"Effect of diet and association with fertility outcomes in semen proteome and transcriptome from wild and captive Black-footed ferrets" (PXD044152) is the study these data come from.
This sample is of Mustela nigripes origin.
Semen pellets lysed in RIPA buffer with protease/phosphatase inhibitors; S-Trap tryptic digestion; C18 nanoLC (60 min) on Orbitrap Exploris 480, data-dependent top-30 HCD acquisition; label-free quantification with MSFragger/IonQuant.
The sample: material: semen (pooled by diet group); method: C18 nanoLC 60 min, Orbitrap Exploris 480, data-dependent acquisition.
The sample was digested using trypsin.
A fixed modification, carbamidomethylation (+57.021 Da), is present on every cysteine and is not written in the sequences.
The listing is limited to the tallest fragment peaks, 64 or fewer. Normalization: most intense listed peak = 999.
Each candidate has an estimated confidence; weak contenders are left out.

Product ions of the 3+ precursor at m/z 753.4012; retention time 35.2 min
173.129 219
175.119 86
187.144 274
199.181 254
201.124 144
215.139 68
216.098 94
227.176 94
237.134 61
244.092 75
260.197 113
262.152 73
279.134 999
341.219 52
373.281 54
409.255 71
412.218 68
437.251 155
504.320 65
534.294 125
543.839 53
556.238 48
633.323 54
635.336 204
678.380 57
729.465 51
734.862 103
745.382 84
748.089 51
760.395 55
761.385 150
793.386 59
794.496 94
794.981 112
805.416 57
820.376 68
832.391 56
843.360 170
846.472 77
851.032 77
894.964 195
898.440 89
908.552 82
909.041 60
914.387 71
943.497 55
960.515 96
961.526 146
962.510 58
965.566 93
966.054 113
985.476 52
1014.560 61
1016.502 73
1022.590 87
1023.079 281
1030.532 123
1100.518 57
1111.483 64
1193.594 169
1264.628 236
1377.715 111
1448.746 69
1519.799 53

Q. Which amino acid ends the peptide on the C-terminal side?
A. R, that is, arginine.

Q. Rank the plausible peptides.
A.
  IINEPTAAAIAYGLDKAGQGER (prob. 0.90)

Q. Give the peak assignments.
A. y1+ = 175.119 | y7+ = 745.382 | y10+ = 1030.532 | y11+ = 1193.594 | y12+ = 1264.628 | y13+ = 1377.715 | y14+ = 1448.746 | y15+ = 1519.799 | y15++ = 760.395 | y18++ = 894.964 | y20++ = 1016.502 | b2+ = 227.176 | b3+ = 341.219 | a2+ = 199.181 | internal-PTAAA = 412.218

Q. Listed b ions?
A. b2 and b3.

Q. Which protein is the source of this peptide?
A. Heat shock 70 kDa protein 1-like (HSPA1L, M3Z3S8, Mustela putorius), residues 174 to 195.

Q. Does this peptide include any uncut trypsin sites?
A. 1, located after K16.